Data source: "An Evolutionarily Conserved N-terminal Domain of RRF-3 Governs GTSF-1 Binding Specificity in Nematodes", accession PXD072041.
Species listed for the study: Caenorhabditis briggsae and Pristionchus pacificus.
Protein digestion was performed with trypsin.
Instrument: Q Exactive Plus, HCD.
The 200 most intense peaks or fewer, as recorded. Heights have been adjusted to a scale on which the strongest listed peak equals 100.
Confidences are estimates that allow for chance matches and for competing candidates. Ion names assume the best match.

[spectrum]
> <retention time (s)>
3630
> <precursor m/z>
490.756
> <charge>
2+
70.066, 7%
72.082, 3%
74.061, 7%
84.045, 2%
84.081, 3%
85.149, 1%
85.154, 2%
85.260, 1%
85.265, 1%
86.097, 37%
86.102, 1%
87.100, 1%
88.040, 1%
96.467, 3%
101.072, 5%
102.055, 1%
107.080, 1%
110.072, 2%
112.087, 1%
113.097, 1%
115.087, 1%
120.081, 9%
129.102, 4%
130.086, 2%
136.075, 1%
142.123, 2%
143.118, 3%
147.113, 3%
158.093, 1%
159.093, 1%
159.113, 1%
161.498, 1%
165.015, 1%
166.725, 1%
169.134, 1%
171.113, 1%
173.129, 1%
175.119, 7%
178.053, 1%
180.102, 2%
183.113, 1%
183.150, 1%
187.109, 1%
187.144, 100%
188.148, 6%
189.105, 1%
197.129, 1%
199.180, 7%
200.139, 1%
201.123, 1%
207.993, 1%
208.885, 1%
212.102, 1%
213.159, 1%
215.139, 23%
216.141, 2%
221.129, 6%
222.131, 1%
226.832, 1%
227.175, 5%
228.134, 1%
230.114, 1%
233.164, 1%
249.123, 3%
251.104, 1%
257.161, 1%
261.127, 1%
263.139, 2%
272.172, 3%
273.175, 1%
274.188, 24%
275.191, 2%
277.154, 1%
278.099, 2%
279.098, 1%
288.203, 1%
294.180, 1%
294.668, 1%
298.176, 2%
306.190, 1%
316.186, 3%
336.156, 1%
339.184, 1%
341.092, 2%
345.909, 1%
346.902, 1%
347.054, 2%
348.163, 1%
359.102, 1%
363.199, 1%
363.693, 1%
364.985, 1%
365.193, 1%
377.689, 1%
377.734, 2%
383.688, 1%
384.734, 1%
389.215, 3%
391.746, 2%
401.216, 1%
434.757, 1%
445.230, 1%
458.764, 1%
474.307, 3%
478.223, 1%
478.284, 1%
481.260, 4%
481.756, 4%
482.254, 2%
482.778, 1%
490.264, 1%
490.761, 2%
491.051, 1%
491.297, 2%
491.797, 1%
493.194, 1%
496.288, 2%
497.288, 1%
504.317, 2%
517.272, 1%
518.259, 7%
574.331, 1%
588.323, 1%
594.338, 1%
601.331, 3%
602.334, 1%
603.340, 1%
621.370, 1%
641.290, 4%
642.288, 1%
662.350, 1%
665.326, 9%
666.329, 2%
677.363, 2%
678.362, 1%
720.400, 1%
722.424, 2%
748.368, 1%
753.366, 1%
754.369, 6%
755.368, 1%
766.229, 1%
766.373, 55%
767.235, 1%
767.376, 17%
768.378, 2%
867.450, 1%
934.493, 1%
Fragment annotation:
175.119: y1 +R
274.188: y2 +V
389.215: y3 +D
518.259: y4 +E
665.326: y5 +F
766.373: y6 +T
383.688: y6²⁺
215.139: b2 +TI
316.186: b3 +T
158.093: y1-NH3
257.161: y2-NH3
748.368: y6-H2O
197.129: b2-H2O
298.176: b3-H2O
74.061: a1
187.144: a2
221.129: int. TF-CO
249.123: int. TF
493.194: int. TFED
72.082: imm. V
84.045: imm. E-H2O
86.097: imm. L/I
88.040: imm. D
102.055: imm. E
112.087: imm. R-NH3
120.081: imm. F
87.100: imm. L/I iso1
188.148: a2 iso1
216.141: b2 iso1
222.131: int. TF-CO iso1
275.191: y2 iso1
666.329: y5 iso1
767.376: y6 iso1
768.378: y6 iso2
Interpretation: TITFEDVR
Certainty: firm
PTMs: none
Monoisotopic mass: 979.4975 Da
Explained intensity: 66%
Measured neutral mass: 979.497 Da
Residues whose order the peaks leave open: T1-I2